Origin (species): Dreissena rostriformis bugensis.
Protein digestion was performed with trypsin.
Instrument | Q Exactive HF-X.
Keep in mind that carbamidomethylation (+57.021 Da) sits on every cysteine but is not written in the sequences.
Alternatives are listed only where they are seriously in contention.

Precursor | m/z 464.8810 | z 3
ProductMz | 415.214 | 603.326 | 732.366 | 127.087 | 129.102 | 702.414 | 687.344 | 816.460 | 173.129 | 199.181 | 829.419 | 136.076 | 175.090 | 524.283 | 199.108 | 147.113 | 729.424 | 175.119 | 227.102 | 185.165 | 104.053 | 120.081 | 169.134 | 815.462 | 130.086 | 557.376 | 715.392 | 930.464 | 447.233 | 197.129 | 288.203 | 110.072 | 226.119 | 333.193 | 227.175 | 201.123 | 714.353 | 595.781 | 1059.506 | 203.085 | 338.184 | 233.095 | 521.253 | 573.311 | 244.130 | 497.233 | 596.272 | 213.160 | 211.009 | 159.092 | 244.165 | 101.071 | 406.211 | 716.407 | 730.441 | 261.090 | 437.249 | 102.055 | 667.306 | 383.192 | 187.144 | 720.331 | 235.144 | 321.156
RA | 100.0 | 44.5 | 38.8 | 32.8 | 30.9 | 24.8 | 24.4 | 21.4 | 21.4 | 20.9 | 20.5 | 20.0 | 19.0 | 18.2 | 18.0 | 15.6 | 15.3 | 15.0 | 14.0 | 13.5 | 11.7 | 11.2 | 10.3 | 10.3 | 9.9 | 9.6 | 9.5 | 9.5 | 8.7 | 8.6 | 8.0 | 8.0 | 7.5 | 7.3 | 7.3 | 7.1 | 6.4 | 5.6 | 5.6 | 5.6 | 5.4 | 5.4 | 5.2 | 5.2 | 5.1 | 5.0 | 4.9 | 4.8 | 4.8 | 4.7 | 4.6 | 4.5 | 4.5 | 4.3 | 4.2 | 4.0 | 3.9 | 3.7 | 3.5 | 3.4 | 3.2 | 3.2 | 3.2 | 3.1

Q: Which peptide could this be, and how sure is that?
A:
  AMMEDKYSVYR | 99%

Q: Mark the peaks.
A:
102.055 → imm. E
104.053 → imm. M
136.076 → imm. Y
175.090 → a2
175.119 → y1
203.085 → b2
321.156 → y2-NH3
338.184 → y2
437.249 → y3
521.253 → y8-H2O 2+
524.283 → y4
595.781 → y9 2+
687.344 → y5
930.464 → y7
1059.506 → y8

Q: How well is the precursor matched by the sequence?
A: Calc. m/z 464.8811, error -0.1 ppm.

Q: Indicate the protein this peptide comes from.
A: Succinate dehydrogenase [ubiquinone] iron-sulfur subunit, mitochondrial (DPMN_124049, A0A9D4JRV0, Dreissena polymorpha), residues 230 to 240.